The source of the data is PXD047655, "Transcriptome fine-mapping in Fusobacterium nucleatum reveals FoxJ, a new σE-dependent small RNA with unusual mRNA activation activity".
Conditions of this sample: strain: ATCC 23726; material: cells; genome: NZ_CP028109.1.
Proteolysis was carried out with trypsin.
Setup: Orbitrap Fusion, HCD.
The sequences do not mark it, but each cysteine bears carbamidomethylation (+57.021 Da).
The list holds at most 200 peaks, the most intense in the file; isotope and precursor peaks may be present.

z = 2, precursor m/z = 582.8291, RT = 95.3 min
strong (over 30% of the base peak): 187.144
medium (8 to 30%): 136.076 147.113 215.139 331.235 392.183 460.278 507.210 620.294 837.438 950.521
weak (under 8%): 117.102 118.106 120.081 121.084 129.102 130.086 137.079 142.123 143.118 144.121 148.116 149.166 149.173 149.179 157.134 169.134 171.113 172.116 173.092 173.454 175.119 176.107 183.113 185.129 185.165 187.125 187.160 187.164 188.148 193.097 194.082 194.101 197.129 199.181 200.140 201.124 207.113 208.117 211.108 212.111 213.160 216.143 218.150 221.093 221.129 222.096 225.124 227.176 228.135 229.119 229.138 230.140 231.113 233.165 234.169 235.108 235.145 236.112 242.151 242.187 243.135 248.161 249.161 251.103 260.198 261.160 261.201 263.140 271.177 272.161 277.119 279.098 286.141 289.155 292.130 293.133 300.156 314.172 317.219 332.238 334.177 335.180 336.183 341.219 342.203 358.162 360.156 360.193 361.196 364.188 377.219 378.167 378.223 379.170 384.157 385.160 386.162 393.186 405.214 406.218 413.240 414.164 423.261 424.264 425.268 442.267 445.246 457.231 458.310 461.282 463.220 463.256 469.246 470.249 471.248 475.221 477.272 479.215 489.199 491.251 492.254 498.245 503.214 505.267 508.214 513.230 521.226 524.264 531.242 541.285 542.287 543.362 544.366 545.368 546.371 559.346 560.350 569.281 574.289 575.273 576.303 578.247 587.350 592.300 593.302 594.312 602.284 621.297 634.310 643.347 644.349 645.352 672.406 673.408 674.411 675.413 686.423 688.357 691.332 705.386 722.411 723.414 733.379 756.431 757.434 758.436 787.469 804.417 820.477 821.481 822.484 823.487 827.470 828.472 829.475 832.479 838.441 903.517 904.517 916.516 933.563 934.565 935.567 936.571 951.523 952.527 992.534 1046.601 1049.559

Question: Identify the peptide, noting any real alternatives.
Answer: {"TILDYVEIAK": "99%"}

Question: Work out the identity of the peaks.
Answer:
mz,ion
187.144,a2+
136.076,imm(Y)
215.139,b2+
392.183,internal LDY
950.521,y8+
507.210,internal DYVE
331.235,y3+
837.438,y7+
147.113,y1+
460.278,y4+
722.411,y6+
229.119,internal LD
218.150,y2+
188.148,a2+ isotope
378.167,internal DYV
137.079,imm(Y) isotope
279.098,internal DY
129.102,y1-H2O+
951.523,y8+ isotope
559.346,y5+
491.251,internal LDYV
130.086,y1-NH3+
263.140,internal YV
342.203,internal ILD
838.441,y7+ isotope
235.145,internal YV-CO
442.267,y4-H2O+
201.124,y2-NH3+
393.186,internal LDY isotope
157.134,internal IA-CO
197.129,b2-H2O+
185.129,internal IA
508.214,internal DYVE isotope
200.140,y2-H2O+
723.414,y6+ isotope
251.103,internal DY-CO
505.267,internal ILDY
199.181,internal IL-CO
243.135,internal EI
461.282,y4+ isotope
216.143,b2+ isotope
952.527,y8+ 2nd isotope
413.240,internal VEIA
314.172,internal EIA
332.238,y3+ isotope
379.170,internal DYV isotope
227.176,internal IL
492.254,internal LDYV isotope
560.350,y5+ isotope
705.386,b6+
225.124,internal EI-H2O
148.116,y1+ isotope

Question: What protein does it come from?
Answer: Aldehyde dehydrogenase (NAD) family protein (aldA, D5RD92), residues 336 to 345.

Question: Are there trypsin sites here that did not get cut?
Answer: It has none.

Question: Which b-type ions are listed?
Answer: b2 and b6.

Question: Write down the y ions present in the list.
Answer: y1, y2, y3, y4, y5, y6, y7 and y8.